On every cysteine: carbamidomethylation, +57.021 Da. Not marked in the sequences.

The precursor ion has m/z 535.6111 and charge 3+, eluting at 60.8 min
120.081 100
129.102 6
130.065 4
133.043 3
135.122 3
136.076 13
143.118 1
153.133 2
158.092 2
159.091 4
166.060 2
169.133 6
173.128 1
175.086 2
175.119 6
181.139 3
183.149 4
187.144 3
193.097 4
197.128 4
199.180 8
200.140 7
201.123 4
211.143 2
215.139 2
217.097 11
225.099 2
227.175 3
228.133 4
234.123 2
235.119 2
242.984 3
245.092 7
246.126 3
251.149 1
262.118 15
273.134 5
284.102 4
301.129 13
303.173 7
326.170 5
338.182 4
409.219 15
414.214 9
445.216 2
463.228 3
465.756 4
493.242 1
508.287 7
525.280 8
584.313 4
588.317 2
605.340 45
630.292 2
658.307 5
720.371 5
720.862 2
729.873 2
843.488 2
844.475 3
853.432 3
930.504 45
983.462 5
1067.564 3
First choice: FNIYHPLDPVAYR, 0.99
Modified residues: none | Mass error: -2.0 ppm | Intensity explained: 78% | Bond coverage: 9 of 12 | Protein's organism: Homo sapiens | Observed mass: 1603.811 Da
Fragment ions: 175.119 y1; 338.182 y2; 409.219 y3; 508.287 y4; 605.340 y5; 303.173 y5²⁺; 720.371 y6; 930.504 y8; 465.756 y8²⁺; 1067.564 y9; 262.118 b2; 158.092 y1-NH3; 588.317 y5-NH3; 525.280 y9-H2O²⁺; 720.862 y12-NH3²⁺; 245.092 b2-NH3; 983.462 b8-NH3; 234.123 a2; 169.133 internal-PV-CO; 183.149 internal-PL-CO; 197.128 internal-PV; 200.140 internal-NI-CO; 211.143 internal-PL; 228.133 internal-NI; 235.119 internal-HP; 273.134 internal-YH-CO; 301.129 internal-YH; 326.170 internal-PLD; 414.214 internal-IYH; 463.228 internal-HPLD; 120.081 F immonium; 136.076 Y immonium

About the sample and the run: Sample source (organism): Homo sapiens. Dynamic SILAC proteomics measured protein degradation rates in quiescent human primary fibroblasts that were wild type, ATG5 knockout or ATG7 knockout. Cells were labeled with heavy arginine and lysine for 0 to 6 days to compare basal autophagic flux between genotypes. Sample details: strain: HCA2-hTert; material: primary fibroblasts; genotype: ATG7 knockout; treatment: heavy SILAC labeling (13C6 Arg, 13C6 Lys); time: 2 days of labeling; medium: SILAC MEM with 15% dialyzed FBS; setting: confluent quiescent culture. Fragmented using HCD.